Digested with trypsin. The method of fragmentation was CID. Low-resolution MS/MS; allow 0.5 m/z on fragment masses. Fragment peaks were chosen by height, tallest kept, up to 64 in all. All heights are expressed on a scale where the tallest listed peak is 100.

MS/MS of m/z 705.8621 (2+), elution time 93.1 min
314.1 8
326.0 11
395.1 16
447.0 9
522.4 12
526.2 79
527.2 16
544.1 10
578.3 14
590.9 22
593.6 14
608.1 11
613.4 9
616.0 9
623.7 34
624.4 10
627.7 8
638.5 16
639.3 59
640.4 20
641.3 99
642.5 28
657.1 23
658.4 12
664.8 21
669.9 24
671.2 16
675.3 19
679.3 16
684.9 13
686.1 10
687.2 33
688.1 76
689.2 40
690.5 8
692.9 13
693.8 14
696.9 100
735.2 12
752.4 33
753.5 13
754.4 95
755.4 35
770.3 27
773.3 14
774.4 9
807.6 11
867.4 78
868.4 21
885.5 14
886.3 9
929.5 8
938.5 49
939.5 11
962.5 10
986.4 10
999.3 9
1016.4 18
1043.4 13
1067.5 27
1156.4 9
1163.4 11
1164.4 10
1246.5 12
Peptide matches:
1) ETLEALLDMFTK: confident
Chemical formula: C63H103N13O21S
Monoisotopic mass: 1409.7112 Da
Precursor error: -1.1 ppm
Matched intensity: 62%
Bonds covered: 9 of 11
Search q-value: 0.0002
Fragment annotation: {"326.0": "b3-H2O", "395.1": "y3", "526.2": "y4", "527.2": "y4+i", "544.1": "b5", "590.9": "y10^2", "639.3": "b6-H2O", "640.4": "b6-H2O+i", "641.3": "y5", "642.5": "y5+i", "657.1": "b6", "696.9": "prec-H2O^2", "752.4": "b7-H2O", "753.5": "b7-H2O+i", "754.4": "y6", "755.4": "y6+i", "770.3": "b7", "867.4": "y7", "868.4": "y7+i", "885.5": "b8", "886.3": "b8+i", "938.5": "y8", "939.5": "y8+i", "1016.4": "b9", "1067.5": "y9", "1163.4": "b10", "1164.4": "b10+i", "1246.5": "b11-H2O"}